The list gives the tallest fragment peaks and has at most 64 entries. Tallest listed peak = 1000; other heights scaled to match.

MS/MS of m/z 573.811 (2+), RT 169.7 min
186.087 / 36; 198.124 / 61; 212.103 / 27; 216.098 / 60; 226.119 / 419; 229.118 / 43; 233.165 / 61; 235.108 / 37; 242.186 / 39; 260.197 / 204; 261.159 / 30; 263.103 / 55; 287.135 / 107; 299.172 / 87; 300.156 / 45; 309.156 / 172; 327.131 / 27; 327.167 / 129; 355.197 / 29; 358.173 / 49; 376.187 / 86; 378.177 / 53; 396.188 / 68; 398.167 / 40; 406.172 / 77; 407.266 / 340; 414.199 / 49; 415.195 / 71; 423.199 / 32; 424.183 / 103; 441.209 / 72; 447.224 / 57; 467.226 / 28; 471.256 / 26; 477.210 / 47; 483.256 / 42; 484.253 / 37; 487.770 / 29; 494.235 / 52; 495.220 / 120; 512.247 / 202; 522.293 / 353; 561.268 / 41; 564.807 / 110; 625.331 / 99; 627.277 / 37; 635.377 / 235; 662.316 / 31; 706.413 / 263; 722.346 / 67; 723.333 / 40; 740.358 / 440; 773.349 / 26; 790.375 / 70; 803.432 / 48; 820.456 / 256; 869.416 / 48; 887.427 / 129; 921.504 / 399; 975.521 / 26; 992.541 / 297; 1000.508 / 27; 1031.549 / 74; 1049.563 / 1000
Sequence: PGATNAIDFLK (0.99)
Modifications: none; Formula: C52H83N13O16; Matched intensity: 90%; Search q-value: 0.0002; Cleavage: one end was not made by the enzyme
Peak identities: 186.087 = internal-NA, 198.124 = a3, 216.098 = internal-TN, 226.119 = b3, 229.118 = internal-ID, 233.165 = internal-FL-CO, 235.108 = internal-DF-CO, 242.186 = y2-H2O, 260.197 = y2, 261.159 = internal-FL, 263.103 = internal-DF, 287.135 = internal-ATN, 299.172 = a4, 300.156 = internal-AID, 309.156 = b4-H2O, 327.167 = b4, 358.173 = internal-ATNA, 376.187 = internal-IDF, 407.266 = y3, 414.199 = internal-NAID, 423.199 = b5-H2O, 424.183 = b5-NH3, 441.209 = b5, 447.224 = internal-AIDF, 484.253 = a6, 487.770 = y9-H2O²⁺, 494.235 = b6-H2O, 495.220 = b6-NH3, 512.247 = b6, 522.293 = y4, 564.807 = precursor-H2O²⁺, 625.331 = b7, 635.377 = y5, 706.413 = y6, 722.346 = b8-H2O, 723.333 = b8-NH3, 740.358 = b8, 803.432 = y7-NH3, 820.456 = y7, 869.416 = b9-H2O, 887.427 = b9, 921.504 = y8, 975.521 = y9-NH3, 992.541 = y9, 1000.508 = b10, 1031.549 = y10-H2O, 1049.563 = y10

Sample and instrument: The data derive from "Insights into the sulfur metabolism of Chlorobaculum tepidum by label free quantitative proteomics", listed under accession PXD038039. The material is from Chlorobaculum tepidum TLS. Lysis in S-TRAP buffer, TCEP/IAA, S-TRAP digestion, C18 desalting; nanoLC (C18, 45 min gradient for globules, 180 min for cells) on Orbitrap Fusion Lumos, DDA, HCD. Conditions of this sample: material: whole cell lysate; time: 40 hours post incubation. The digestion used trypsin. The fragmentation method was HCD.